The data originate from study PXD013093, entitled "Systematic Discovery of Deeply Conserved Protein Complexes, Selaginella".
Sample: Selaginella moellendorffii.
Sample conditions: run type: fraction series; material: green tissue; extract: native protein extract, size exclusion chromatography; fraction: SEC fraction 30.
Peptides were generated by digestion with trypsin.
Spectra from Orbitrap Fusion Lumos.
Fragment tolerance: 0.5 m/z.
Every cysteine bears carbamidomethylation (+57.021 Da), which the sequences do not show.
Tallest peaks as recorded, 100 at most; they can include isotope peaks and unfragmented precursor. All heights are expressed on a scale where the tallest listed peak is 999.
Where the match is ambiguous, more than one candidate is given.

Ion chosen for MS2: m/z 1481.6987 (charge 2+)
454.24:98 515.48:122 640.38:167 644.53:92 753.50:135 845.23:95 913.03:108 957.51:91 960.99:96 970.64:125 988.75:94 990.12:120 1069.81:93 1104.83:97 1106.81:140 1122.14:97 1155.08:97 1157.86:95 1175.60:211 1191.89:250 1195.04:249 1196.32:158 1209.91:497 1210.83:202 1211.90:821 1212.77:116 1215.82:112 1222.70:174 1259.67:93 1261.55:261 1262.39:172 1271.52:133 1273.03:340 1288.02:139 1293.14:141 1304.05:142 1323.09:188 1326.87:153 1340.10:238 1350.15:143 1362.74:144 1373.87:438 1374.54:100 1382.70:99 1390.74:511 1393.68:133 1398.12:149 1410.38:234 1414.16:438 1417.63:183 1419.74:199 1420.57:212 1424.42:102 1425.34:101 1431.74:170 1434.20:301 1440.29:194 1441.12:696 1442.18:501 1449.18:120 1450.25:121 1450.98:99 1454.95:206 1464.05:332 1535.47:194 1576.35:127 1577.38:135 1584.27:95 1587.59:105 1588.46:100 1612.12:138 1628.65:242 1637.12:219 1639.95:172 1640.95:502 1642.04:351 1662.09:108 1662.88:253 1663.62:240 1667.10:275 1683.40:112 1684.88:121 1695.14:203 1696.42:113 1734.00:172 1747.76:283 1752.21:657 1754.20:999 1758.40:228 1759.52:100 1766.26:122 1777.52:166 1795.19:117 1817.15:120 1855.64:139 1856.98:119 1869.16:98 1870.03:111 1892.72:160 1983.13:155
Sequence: [Acetyl]-SSSDKPSSIYDITVNDATGNDVSLGSYK
Estimated confidence: probable
Modifications: acetylation on the N-terminus; Elemental formula: C125H196N32O51; Calculated monoisotopic mass: 2961.3727 Da; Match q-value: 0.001; Protein match: Glutathione peroxidase (SELMODRAFT_75178, D8QP17); Protein's organism: Selaginella moellendorffii
Peak labels: 644.53 [b6], 1191.89 [b11-18], 1209.91 [b11], 1210.83 [b11 isotope], 1211.90 [y12], 1212.77 [y12 isotope], 1273.03 [y24^2+], 1323.09 [b12], 1326.87 [y13], 1373.87 [y26^2+], 1417.63 [y27^2+], 1441.12 [y14], 1442.18 [y14 isotope], 1637.12 [b15], 1640.95 [y16], 1642.04 [y16 isotope], 1734.00 [b16-18], 1752.21 [b16], 1754.20 [y17], 1869.16 [y18], 1870.03 [y18 isotope]